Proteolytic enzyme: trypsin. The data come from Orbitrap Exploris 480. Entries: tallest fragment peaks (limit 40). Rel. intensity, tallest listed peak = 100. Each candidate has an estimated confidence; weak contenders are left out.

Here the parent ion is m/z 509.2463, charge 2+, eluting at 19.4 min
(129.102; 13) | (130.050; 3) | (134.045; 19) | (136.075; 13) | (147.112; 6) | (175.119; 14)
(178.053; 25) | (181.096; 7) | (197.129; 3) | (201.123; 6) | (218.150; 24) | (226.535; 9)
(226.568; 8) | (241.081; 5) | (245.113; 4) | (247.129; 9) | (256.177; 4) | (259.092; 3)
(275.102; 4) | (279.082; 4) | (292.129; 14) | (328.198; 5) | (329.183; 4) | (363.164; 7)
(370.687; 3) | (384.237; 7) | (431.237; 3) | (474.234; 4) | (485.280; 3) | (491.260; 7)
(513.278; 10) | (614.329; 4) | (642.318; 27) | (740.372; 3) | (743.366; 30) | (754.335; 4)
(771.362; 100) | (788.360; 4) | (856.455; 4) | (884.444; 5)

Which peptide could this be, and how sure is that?
RVQEEEID - 99%

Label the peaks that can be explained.
y1	134.045
EE-H2O internal	241.081
y2	247.129
b2	256.177
EE internal	259.092
b3	384.237
a4	485.280
b4	513.278
a5	614.329
b5	642.318
a6	743.366
b6-NH3	754.335
b6	771.362
a7	856.455
b7	884.444

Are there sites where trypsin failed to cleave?
1 in total, after R1.